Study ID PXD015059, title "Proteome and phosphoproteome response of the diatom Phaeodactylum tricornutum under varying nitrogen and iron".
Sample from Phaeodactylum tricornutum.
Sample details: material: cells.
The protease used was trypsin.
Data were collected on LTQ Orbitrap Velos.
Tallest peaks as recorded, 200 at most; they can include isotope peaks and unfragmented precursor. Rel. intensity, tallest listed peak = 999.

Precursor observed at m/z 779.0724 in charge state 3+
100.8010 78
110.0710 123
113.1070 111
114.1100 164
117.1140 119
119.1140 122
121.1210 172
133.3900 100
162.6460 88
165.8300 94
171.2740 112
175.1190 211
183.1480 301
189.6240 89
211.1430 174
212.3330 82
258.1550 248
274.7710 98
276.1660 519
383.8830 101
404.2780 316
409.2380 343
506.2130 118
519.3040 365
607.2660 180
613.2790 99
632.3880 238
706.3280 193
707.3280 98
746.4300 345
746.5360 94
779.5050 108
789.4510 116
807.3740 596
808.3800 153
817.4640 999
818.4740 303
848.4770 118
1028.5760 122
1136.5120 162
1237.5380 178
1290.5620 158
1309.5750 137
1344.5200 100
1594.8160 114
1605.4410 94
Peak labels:
  175.12 y1
  276.17 y2
  506.21 y4
  607.27 y5
  706.33 y6
  807.37 y7
  1136.51 y10
  1237.54 y11
  404.28 b1
  519.30 b2
  632.39 b3
  746.43 b4
  817.46 b5
  258.16 y2-H2O
  1290.56 y12-H2O
  183.15 PL-CO internal
  211.14 PL internal
  613.28 PLATDD internal
  113.11 reporter
  114.11 reporter
  117.11 reporter
  119.11 reporter
  121.12 reporter
  707.33 y6 13C
  808.38 y7 13C
  818.47 b5 13C
Assignment: [iTRAQ8plex]-VDLNAPLATDDVTVTDDTR
Assignment confidence: strong
Next best: none
PTMs: an iTRAQ 8-plex tag on the N-terminus; Calculated monoisotopic mass: 2334.1858 Da; Cleavages seen: 13 of 18; Protein match: Phosphoglycerate kinase (PGK2, Q9LLY5); Organism: Phaeodactylum tricornutum; Observed mass: 2334.195 Da